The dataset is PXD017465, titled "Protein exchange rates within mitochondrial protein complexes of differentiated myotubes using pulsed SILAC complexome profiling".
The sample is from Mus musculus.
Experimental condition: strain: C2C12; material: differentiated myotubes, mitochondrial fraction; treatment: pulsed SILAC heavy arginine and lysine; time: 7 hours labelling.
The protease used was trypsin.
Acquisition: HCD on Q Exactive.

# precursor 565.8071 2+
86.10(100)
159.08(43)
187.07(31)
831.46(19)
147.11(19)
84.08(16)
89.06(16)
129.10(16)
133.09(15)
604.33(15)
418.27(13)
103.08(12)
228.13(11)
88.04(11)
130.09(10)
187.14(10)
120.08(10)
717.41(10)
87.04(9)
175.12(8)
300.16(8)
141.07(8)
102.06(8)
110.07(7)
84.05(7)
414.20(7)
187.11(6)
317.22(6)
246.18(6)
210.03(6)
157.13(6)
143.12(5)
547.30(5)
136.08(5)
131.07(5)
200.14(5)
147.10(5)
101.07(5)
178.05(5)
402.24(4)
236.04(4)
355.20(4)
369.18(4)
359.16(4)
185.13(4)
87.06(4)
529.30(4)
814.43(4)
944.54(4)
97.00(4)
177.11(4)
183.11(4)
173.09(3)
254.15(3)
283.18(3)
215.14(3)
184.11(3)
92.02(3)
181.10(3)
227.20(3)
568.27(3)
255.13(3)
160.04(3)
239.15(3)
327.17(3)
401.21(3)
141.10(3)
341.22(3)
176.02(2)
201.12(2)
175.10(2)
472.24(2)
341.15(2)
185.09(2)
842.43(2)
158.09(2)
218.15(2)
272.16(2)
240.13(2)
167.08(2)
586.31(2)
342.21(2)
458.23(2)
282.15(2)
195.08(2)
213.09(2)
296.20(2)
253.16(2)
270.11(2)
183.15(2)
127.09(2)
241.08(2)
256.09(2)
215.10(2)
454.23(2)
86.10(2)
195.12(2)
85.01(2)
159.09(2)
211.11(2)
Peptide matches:
  DALNIE[+57.0215]TAVK, more likely than not, 75%
What each peak is: y1 at 147.11, y2 at 246.18, y3 at 317.22, y4 at 418.27, y5 at 604.33, y6 at 717.41, y7 at 831.46, y8 at 944.54, b2 at 187.07, b3 at 300.16, b4 at 414.20, y1-H2O at 129.10, y1-NH3 at 130.09, y7-NH3 at 814.43, b3-H2O at 282.15, a1 at 88.04, a2 at 159.08, a3 at 272.16, internal AL-CO at 157.13, internal TA at 173.09, internal AL at 185.13, internal LN-CO at 200.14, internal LN at 228.13, internal E[+57.0215]TA-H2O at 341.15, internal LNI at 341.22, internal E[+57.0215]TA at 359.16, internal IE[+57.0215]T at 401.21, internal E[+57.0215]TAV at 458.23, internal IE[+57.0215]TA at 472.24, immonium K-NH3 at 84.08, immonium L/I at 86.10, immonium N at 87.06